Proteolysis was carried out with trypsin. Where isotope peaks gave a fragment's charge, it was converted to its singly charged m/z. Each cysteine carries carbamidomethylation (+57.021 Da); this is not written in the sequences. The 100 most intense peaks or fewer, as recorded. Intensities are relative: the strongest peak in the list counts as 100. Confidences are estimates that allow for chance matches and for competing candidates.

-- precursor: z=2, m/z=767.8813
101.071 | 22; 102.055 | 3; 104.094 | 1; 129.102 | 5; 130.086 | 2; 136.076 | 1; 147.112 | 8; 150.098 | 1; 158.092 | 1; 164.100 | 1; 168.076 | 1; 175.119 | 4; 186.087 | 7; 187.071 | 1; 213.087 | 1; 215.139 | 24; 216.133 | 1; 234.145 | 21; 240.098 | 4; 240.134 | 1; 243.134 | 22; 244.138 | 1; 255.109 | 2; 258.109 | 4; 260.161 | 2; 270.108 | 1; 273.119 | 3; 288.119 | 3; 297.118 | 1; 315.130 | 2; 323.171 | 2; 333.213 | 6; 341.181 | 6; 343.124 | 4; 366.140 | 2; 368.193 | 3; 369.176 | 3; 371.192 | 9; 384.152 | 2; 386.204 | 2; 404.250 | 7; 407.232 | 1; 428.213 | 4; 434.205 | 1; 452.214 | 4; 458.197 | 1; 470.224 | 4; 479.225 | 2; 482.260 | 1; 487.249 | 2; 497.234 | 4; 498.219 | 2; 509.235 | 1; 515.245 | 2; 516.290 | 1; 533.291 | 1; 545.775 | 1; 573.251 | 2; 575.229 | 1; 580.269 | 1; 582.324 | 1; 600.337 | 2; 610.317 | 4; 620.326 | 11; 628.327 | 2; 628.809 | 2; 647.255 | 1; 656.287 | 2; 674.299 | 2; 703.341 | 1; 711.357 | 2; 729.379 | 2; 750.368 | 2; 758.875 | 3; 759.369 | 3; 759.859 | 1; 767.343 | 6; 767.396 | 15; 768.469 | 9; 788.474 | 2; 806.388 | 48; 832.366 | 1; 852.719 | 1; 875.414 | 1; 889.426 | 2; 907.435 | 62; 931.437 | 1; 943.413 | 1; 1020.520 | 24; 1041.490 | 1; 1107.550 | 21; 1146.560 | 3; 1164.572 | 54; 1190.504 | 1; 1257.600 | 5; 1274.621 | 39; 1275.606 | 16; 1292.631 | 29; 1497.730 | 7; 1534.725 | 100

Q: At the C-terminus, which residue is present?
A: Residue: lysine (K).

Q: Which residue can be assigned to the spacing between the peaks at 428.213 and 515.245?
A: That is a gap of 87.032, so it matches serine (S) (residue mass 87.032).

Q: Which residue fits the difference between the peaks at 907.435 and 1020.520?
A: Gap 113.085: leucine or isoleucine (L/I), residue mass 113.084.

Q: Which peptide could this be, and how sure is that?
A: LEQGSLTGESEAVSK
Assignment confidence: 99%

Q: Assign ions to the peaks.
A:
907.435 → y9
1164.572 → y12
806.388 → y8
1274.621 → y13-H2O
1292.631 → y13
1020.520 → y10
215.139 → a2
243.134 → b2
101.071 → Imm-Q
234.145 → y2
1107.550 → y11
1275.606 → y13-NH3
620.326 → y6
371.192 → b3
147.112 → y1
404.250 → y4
186.087 → int QG
333.213 → y3
129.102 → y1-H2O
258.109 → int EQ
240.098 → int EQ-H2O
610.317 → b6-H2O
497.234 → b5-H2O
428.213 → b4
759.369 → p-NH3++
1146.560 → y12-H2O
273.119 → int QGS
758.875 → p-H2O++
288.119 → int TGE
102.055 → Imm-E
487.249 → a5
600.337 → a6
255.109 → int QGS-H2O
889.426 → y9-H2O
628.327 → b6
729.379 → b7
515.245 → b5
315.130 → int EQG
498.219 → b5-NH3
386.204 → int QGSL
130.086 → y1-NH3
270.108 → int TGE-H2O
297.118 → int EQG-H2O
244.138 → b2 iso1
187.071 → int GE
533.291 → y5
216.133 → y2-H2O
158.092 → int QG-CO

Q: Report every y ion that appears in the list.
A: y1, y2, y3, y4, y5, y6, y8, y9, y10, y11, y12 and y13.

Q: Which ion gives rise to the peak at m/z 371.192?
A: That peak, m/z 371.192, is b3: the first 3 residues (LEQ), charge 1+.

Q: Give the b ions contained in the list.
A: b2, b3, b4, b5, b6 and b7.